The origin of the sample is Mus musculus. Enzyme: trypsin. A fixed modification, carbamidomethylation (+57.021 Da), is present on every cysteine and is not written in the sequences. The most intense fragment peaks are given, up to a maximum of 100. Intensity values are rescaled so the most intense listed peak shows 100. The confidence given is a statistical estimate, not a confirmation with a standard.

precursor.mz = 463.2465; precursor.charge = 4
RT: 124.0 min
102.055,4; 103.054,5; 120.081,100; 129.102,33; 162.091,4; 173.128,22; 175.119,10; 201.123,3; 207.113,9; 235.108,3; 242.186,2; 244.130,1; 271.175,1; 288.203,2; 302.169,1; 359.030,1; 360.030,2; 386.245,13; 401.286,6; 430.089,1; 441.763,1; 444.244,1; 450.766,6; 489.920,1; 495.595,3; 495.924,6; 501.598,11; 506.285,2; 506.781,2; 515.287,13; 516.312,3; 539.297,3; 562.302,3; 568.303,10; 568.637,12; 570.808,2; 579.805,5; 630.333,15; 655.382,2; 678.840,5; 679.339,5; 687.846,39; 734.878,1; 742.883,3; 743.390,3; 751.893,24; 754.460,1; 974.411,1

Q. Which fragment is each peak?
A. 175.119 [y1 +R]; 288.203 [y2 +I]; 401.286 [y3 +I]; 516.312 [y4 +D]; 386.245 [y6++ +VR]; 450.766 [y7++ +E]; 515.287 [y8++ +E]; 579.805 [y9++ +E]; 630.333 [y10++ +T]; 687.846 [y11++ +D]; 751.893 [y12++ +K]; 501.598 [y12+++]; 539.297 [y13+++ +L]; 568.303 [y14+++ +S]; 235.108 [b2 +FS]; 271.175 [y2-NH3]; 655.382 [y5-NH3]; 754.460 [y6-NH3]; 441.763 [y7-H2O++]; 506.285 [y8-H2O++]; 570.808 [y9-H2O++]; 678.840 [y11-H2O++]; 679.339 [y11-NH3++]; 742.883 [y12-H2O++]; 207.113 [a2]; 173.128 [internal SL-CO]; 201.123 [internal SL]; 242.186 [internal LK]; 244.130 [internal KD]; 444.244 [internal SLKD]; 102.055 [immonium E]; 120.081 [immonium F]; 506.781 [y8-H2O++ isotope]; 568.637 [y14+++ isotope]; 743.390 [y12-H2O++ isotope]

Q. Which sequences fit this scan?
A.
1. FSLKDTEEEVRDIIR	99%

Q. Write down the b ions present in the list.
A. b2.

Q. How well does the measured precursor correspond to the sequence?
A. By calculation the m/z is 463.2468, which means an error of -0.7 ppm.

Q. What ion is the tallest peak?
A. Ion immonium F is the peak at m/z 120.081: the immonium ion of phenylalanine.

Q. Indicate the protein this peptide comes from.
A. Ryanodine receptor 2 (Ryr2, E9Q401), residues 3495 to 3509.